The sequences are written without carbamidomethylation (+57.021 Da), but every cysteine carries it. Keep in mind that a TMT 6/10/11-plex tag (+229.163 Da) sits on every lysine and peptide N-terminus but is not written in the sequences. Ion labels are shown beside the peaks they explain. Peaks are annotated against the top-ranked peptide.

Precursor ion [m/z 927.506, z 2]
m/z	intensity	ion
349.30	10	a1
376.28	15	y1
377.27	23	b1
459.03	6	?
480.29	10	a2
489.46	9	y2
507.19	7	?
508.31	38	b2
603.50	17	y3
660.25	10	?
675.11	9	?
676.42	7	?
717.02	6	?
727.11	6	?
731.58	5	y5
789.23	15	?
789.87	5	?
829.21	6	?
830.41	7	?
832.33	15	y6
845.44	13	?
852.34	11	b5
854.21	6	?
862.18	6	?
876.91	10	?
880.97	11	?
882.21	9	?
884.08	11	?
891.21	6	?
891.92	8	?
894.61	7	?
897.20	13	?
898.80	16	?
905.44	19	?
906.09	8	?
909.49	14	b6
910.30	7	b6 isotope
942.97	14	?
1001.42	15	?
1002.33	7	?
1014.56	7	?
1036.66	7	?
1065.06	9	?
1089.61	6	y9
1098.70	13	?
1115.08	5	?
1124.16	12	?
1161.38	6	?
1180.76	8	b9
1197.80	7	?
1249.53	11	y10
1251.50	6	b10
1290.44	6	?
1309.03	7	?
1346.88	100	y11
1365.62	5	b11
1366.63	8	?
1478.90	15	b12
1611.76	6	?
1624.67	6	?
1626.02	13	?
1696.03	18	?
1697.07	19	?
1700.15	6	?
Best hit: FMPCSGLTGANLK (confidence 0.65); alternatively FMPCSGLTGANIK (confidence 0.30)
The sequence fits with Ile and with Leu.
Precursor neutral mass: 1852.997 Da

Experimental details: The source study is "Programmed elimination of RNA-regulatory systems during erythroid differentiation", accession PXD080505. Species in the dataset: Homo sapiens and Mus musculus. Recorded for this sample: material: sorted blood reticulocytes; method: TMT multiplexed, SPS-MS3 with FAIMS; fraction: BPRP fraction 07. Digestion was done with trypsin. Which fragmentation method? CID. The fragment scans are low resolution (about ±0.5 m/z).